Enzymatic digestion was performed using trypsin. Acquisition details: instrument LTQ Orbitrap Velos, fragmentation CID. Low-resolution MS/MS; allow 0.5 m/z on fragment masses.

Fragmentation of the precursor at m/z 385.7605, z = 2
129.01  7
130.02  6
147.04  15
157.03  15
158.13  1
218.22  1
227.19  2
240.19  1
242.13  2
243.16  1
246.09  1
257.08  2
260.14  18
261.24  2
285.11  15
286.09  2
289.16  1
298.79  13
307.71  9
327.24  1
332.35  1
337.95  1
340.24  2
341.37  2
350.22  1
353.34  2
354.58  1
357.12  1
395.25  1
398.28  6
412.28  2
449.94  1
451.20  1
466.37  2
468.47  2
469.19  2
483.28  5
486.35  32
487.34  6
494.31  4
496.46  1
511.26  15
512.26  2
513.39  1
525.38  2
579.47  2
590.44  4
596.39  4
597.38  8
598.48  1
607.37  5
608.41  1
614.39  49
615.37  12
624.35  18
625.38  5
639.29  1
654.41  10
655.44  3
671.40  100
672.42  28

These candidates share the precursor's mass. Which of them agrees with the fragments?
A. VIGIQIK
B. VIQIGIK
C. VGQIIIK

It's C: VGQIIIK. Tally of matched b and y ions: 5 for A, 6 for B and 11 for C.

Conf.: 99%
Peak labels:
671.40 → y(6)
614.39 → y(5)
486.35 → y(4)
672.42 → y(6) isotope
260.14 → y(2)
624.35 → b(6)
511.26 → b(5)
285.11 → b(3)
157.03 → b(2)
147.04 → y(1)
615.37 → y(5) isotope
654.41 → y(6)-NH3
307.71 → y(5)++
597.38 → y(5)-NH3
487.34 → y(4) isotope
398.28 → b(4)
607.37 → b(6)-NH3
625.38 → b(6) isotope
483.28 → a(5)
494.31 → b(5)-NH3
655.44 → y(6)-NH3 isotope
242.13 → y(2)-H2O
512.26 → b(5) isotope
598.48 → y(5)-NH3 isotope
608.41 → b(6)-NH3 isotope